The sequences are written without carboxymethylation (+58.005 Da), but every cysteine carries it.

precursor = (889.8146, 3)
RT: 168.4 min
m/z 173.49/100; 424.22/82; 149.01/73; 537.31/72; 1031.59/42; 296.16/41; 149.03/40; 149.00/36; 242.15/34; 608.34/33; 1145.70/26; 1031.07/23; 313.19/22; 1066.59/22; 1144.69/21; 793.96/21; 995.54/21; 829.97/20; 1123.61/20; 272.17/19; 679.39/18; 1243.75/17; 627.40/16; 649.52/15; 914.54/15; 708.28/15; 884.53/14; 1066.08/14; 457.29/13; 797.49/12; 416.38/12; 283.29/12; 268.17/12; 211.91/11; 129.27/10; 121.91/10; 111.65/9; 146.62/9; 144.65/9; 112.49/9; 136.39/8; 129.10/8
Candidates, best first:
- [-17.0265]-QALQLAACGLAGGSAAVLFSAVAVGKPR: 0.99
PTMs: cyclisation to pyroglutamate on the N-terminus
Elemental formula: C118H195N33O35S
Calculated monoisotopic mass: 2666.4214 Da
Precursor mass error: +0.2 ppm
Explained intensity: 55%
Bonds covered: 15 of 27
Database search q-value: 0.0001
Organism: Homo sapiens
Fragment assignments:
ion	m/z
b4	424.22
b5	537.31
y10	1031.59
b3	296.16
internal-LQ	242.15
b6	608.34
y11 13C	1145.70
internal-ALQ	313.19
y23^2 13C	1066.59
y11	1144.69
y17^2	793.96
y2	272.17
b7	679.39
y12	1243.75
y6	627.40
y20^2	914.54
y9	884.53
y23^2	1066.08
y4	457.29
y8	797.49
a3	268.17

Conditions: The sample comes from Homo sapiens. Sample conditions: material: immortalized podocytes, streptavidin pulldown. Peptides were produced with trypsin as the protease. Instrument = Orbitrap Fusion.